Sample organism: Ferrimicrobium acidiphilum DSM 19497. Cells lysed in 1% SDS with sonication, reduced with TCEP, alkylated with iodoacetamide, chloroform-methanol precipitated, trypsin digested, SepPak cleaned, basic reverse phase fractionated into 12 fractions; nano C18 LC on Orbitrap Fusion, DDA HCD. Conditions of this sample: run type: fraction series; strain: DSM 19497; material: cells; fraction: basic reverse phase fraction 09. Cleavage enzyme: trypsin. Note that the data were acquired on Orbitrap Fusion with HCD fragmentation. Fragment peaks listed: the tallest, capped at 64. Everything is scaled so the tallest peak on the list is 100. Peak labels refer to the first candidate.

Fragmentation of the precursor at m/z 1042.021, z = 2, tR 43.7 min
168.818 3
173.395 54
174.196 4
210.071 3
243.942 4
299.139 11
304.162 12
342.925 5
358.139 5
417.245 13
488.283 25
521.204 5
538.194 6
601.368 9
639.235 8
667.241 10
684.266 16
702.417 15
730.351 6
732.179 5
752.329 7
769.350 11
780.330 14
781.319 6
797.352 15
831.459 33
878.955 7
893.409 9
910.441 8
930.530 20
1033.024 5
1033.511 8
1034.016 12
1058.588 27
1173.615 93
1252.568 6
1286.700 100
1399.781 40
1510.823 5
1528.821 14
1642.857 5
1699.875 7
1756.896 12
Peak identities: y2 +ER 304.162 | y3 +I 417.245 | y4 +A 488.283 | y5 +L 601.368 | y6 +T 702.417 | y7 +E 831.459 | y8 +V 930.530 | y9 +Q 1058.588 | y10 +D 1173.615 | y11 +I 1286.700 | y12 +I 1399.781 | y13 +Q(deam) 1528.821 | y14 +N 1642.857 | y15 +G 1699.875 | y16 +G 1756.896 | y16^2 878.955 | b6 684.266 | b7 +I 797.352 | b8 +I 910.441 | b11 +DQV 1252.568 | y13-H2O 1510.823 | b5-NH3 538.194 | b6-NH3 667.241 | b7-NH3 780.330 | b8-NH3 893.409 | a2 299.139 | a7 769.350 | p-H2O^2 1033.024 | p-NH3^2 1033.511 | internal GGNQ(deam) 358.139 | p-NH3^2 13C 1034.016
ID: YYGGNQ(deam)IIDQVETLAIER, 0.90; or YYGGN(deam)QIIDQVETLAIER, 0.05
The site of the modification is ambiguous.
PTMs: deamidation on Q6
Calculated monoisotopic mass: 2082.0269 Da
Share of listed intensity explained: 84%
Bonds covered: 15 of 17
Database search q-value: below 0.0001
Neutral mass: 2082.027 Da
Order taken from the database: E17-R18